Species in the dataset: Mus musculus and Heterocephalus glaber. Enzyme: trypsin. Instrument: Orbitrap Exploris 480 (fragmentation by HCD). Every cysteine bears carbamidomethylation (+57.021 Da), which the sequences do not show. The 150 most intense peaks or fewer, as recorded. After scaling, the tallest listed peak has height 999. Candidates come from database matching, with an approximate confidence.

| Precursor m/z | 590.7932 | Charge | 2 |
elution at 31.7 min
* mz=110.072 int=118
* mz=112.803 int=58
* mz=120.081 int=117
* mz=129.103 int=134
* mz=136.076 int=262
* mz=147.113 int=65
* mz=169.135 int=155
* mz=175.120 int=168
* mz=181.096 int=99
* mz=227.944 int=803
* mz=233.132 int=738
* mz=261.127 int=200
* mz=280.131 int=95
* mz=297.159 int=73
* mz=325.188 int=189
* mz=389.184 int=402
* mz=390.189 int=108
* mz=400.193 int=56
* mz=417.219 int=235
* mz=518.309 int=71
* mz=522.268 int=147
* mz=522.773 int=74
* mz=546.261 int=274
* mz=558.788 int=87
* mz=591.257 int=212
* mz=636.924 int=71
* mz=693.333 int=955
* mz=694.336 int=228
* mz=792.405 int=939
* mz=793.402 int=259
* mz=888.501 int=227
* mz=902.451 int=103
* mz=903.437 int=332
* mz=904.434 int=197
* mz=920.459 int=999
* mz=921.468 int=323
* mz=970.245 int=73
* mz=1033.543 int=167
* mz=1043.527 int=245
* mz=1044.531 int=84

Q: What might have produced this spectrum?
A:
#1 M(+15.99)LQVFEQNR	0.99

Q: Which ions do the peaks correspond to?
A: 120.081 F immonium, 175.120 y1, 233.132 a2, 261.127 b2, 325.188 b3-64, 389.184 b3, 390.189 b3 iso1, 400.193 y3-17, 417.219 y3, 546.261 y4, 693.333 y5, 694.336 y5 iso1, 792.405 y6, 793.402 y6 iso1, 902.451 y7-18, 903.437 y7-17, 904.434 y7-17 iso1, 920.459 y7, 921.468 y7 iso1, 1033.543 y8